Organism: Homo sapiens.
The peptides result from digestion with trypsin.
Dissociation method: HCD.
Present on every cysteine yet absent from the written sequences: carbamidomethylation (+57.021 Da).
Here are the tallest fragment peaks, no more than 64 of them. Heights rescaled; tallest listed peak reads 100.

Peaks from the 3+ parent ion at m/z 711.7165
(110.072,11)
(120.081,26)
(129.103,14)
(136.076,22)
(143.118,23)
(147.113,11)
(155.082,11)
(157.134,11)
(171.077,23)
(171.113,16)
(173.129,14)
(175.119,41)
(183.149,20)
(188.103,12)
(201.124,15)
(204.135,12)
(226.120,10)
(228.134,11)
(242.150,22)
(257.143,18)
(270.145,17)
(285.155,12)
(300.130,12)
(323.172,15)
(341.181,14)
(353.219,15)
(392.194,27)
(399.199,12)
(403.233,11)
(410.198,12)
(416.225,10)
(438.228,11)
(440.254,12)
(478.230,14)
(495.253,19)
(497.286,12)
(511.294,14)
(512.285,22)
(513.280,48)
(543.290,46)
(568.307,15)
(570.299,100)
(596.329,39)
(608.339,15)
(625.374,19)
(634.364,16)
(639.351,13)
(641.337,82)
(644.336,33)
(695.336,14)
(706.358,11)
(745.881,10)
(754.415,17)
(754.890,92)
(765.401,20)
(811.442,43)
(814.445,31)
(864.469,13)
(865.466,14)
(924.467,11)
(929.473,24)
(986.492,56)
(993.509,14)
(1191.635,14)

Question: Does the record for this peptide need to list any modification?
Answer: Yes. To be listed: deamidation on N14.

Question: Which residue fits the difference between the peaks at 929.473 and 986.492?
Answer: The gap equals 57.019 and corresponds to glycine (G), which has a residue mass of 57.021.

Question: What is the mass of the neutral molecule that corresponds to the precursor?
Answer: The neutral mass is 2132.128 Da, from (m/z − 1.00728) × 3.

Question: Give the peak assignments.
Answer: y(1) (175.119), y(5) (543.290), y(6) (644.336), y(8) (814.445), y(9) (929.473), y(10) (986.492), y(15)++ (706.358), y(16)++ (754.890), y(17)++ (811.442), b(2) (171.113), b(3) (285.155), b(5) (512.285), b(6) (625.374), y(16)-H2O++ (745.881), b(5)-NH3 (495.253), b(6)-NH3 (608.339), a(2) (143.118), int. PGA (226.120), int. GNQ (300.130), int. PPGA (323.172), int. GNQV (399.199)

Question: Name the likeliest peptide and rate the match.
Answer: IGNQVLPPGASLGN[Deamidated]GLTPEAAR
Estimated confidence: near certain
Alternatives: none in contention

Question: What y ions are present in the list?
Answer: y1, y5, y6, y8, y9, y10, y15, y16 and y17.

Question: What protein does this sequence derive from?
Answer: FGGY carbohydrate kinase domain-containing protein (FGGY, Q96C11), residues 223 to 244.

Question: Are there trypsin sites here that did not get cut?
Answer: Zero missed sites.